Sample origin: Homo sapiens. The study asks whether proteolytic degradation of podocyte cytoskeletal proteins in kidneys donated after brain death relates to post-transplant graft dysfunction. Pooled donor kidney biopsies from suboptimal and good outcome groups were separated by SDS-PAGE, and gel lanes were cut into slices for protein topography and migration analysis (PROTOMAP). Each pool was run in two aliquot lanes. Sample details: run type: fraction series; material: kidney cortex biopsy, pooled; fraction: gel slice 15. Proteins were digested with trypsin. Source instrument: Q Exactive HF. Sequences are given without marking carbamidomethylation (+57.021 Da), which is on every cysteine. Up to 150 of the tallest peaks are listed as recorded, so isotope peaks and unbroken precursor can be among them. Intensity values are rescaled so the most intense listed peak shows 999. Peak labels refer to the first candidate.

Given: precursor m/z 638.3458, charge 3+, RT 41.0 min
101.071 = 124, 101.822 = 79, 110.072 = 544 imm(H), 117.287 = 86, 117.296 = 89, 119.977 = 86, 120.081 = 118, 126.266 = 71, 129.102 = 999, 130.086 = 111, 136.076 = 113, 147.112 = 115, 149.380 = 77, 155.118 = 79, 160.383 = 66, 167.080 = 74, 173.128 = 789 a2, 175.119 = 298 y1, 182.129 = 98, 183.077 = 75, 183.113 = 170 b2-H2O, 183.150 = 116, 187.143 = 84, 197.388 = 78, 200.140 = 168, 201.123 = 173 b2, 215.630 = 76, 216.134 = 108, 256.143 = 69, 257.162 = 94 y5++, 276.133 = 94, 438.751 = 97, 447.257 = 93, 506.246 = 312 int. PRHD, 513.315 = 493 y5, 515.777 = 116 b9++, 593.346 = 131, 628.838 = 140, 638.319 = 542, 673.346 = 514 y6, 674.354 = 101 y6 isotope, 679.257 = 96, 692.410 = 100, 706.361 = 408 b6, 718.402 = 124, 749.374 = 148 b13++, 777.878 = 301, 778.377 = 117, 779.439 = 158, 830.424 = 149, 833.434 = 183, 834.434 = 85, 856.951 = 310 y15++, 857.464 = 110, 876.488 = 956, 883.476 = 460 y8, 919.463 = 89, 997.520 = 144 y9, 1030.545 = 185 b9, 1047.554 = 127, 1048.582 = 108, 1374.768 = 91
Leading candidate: TVPRHDPLNPLCPGAIR (confidence 99%)
Elemental formula: C83H137N27O23S; Calculated monoisotopic mass: 1912.0101 Da; Intensity explained: 43%; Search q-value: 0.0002; Protein's organism: Homo sapiens; Precursor neutral mass: 1912.016 Da; Stretches of unproven order: T1-V2, P3-D6, P7-L8, P10-L11, G14-I16